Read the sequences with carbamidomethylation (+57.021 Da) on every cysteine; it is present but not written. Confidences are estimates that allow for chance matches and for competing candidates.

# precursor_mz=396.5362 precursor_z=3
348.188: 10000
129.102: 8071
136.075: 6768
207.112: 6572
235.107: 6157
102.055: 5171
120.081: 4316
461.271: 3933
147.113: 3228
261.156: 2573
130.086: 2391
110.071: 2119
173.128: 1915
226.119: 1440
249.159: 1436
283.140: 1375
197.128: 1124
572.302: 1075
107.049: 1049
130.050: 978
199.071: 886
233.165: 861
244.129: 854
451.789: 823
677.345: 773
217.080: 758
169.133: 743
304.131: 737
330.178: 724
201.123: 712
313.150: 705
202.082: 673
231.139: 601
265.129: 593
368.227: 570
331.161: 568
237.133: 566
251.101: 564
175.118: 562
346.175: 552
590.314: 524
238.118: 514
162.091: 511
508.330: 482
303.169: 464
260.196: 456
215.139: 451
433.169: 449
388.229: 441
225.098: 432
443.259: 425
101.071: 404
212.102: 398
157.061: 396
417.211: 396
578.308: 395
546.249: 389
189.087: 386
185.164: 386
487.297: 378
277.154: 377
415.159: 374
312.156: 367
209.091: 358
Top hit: SFLYSELSNK (prob. 99%)
Modifications: none; Chemical formula: C54H82N12O18; Error: -0.2 ppm; Matched intensity: 76%; Bond coverage: 7 of 9; Protein match: A-kinase anchor protein 4 (AKAP4, Q5JQC9); Protein positions: 300-309; Species: Homo sapiens; Neutral mass: 1186.587 Da
Explained peaks:
348.188	b3
129.102	y1-H2O
136.075	immonium Y
207.112	a2
235.107	b2
102.055	immonium E
120.081	immonium F
461.271	y4
147.113	y1
261.156	y2
130.086	y1-NH3
173.128	int(LS-CO)
249.159	int(LY-CO)
572.302	y5-H2O
199.071	int(SE-H2O)
244.129	y2-NH3
677.345	y6
217.080	int(SE)
330.178	b3-H2O
201.123	int(LS)
202.082	int(SN)
231.139	y4++
331.161	y3-NH3
251.101	int(YS)
590.314	y5
443.259	y4-H2O
189.087	int(SE-CO)
277.154	int(LY)

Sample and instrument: Taxonomy: Homo sapiens. Recorded for this sample: material: ejaculated spermatozoa. The peptides come from proteins digested with trypsin. Peptide fragmentation: HCD.